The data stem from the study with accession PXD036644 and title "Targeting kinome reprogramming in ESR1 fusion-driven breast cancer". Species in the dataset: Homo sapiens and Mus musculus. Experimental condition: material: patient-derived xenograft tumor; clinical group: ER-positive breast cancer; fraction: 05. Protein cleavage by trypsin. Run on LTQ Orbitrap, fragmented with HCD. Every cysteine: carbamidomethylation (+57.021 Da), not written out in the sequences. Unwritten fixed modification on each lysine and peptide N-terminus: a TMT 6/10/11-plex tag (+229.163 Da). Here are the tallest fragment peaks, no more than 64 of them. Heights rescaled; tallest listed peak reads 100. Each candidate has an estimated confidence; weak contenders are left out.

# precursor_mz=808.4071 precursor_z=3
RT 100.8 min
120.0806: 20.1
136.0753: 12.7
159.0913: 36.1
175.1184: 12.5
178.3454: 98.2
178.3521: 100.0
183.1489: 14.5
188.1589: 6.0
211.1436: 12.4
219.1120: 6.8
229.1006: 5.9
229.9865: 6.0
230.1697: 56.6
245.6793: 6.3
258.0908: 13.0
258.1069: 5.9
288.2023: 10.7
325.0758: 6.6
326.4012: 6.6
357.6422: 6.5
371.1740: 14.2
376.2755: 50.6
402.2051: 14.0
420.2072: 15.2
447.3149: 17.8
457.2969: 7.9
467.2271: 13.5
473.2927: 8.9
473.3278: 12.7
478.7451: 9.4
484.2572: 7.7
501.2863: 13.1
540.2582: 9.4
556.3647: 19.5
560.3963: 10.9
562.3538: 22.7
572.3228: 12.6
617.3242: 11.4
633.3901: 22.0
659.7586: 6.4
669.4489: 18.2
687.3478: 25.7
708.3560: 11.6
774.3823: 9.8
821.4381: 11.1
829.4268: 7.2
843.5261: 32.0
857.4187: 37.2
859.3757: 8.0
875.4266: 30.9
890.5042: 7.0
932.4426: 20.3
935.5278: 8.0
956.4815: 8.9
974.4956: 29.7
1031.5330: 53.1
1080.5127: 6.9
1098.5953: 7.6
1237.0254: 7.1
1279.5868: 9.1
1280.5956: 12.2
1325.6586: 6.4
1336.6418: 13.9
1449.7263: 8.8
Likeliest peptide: DGVADSTVISSMPCLLMELR
Estimated confidence: favoured
Runners-up: DGVADSTVLSSMPCLLMELR - outside chance
Precursor neutral mass: 2422.199 Da
What each peak is for the first candidate: 175.12 -> y(1), 230.17 -> intact tag, 288.20 -> y(2), 371.17 -> int(PCL), 473.29 -> a(3), 484.26 -> int(PCLL), 501.29 -> b(3), 572.32 -> b(4), 687.35 -> b(5), 774.38 -> b(6), 857.42 -> b(7)-18, 875.43 -> b(7), 956.48 -> b(8)-18, 974.50 -> b(8), 1031.53 -> y(8), 1336.64 -> y(11), 1449.73 -> y(12)